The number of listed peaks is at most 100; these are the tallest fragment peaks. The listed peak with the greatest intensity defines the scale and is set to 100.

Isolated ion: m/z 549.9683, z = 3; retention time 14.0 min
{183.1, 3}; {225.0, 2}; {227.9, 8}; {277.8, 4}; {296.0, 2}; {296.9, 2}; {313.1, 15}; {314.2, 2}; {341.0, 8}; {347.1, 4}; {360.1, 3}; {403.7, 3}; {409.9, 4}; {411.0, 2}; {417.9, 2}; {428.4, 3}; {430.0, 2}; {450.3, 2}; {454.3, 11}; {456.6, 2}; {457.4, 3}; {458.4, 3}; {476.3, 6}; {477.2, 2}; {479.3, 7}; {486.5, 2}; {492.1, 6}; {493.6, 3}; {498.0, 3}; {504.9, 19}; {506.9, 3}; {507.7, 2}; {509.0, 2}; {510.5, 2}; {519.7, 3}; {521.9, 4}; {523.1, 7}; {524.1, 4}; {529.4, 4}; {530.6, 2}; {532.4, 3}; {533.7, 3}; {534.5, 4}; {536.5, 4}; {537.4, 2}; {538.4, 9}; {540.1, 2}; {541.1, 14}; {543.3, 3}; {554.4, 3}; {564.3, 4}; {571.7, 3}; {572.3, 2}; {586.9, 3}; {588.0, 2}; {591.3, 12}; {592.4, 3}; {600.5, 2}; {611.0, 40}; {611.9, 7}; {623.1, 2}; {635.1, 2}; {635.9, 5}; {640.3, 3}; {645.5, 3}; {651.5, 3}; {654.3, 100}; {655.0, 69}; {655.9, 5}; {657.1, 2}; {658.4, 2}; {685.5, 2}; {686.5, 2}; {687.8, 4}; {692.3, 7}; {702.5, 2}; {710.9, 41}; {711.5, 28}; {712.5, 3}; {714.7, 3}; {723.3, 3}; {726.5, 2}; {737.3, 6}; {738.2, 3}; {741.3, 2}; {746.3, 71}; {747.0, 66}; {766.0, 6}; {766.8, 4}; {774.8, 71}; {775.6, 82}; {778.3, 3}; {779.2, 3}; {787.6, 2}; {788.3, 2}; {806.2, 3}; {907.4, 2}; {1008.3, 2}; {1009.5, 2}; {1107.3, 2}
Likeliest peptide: VGALSIVTTSKDEATR, probability 0.99
Modifications: none; Molecular formula: C69H122N20O26; Monoisotopic mass: 1646.8839 Da
Fragment ions: 347.1 [y3], 591.3 [y5], 806.2 [y7], 454.3 [y8++], 1008.3 [y9], 504.9 [y9++], 611.0 [y11++], 654.3 [y12++], 710.9 [y13++], 746.3 [y14++], 774.8 [y15++], 227.9 [b3], 341.0 [b4], 541.1 [b6], 640.3 [b7], 741.3 [b8], 723.3 [b8-H2O], 313.1 [a4], 592.4 [y5 13C]

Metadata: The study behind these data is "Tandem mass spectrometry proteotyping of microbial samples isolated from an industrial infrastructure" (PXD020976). The protein sample was treated with trypsin for digestion. Mass spectrometer used: LTQ Orbitrap. Fragment tolerance: 0.5 m/z.